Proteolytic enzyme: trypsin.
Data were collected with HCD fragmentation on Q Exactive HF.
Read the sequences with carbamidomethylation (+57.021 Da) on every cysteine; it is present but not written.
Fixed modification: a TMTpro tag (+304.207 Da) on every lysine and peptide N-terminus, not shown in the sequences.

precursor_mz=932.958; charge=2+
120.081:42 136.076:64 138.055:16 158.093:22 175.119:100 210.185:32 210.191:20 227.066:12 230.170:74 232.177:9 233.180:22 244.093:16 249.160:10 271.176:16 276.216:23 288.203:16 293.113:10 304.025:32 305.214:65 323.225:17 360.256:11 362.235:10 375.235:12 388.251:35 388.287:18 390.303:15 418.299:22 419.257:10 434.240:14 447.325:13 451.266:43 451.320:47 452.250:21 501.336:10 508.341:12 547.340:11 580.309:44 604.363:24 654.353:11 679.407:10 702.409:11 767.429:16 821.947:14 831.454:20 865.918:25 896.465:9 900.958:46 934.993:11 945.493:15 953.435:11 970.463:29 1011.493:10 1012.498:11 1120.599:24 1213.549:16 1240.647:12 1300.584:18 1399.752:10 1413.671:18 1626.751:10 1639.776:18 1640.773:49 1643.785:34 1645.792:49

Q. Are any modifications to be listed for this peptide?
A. Yes. Modification list: oxidation on M1.

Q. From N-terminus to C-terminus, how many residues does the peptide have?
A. 12 residues.

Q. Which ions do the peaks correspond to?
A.
175.12 y1 +R
288.20 y2 +L
451.27 y3 +Y
580.31 y4 +E
970.46 y7 +NFE
1213.55 y9 +NE
1300.58 y10 +S
1413.67 y11 +L
452.25 b1 +M(ox)
158.09 y1-NH3
271.18 y2-NH3
434.24 y3-NH3
953.44 y7-NH3
501.34 b2-CH4SO
702.41 b4-CH4SO
831.45 b5-CH4SO
945.49 b6-CH4SO
900.96 parent-CH4SO++
120.08 Imm-F
136.08 Imm-Y
305.21 intact tag

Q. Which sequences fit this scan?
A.
- M(ox)LSNENFEEYLR: 99%

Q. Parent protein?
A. Retinol-binding protein 1 (Rbp1, P02696), residues 11 to 22.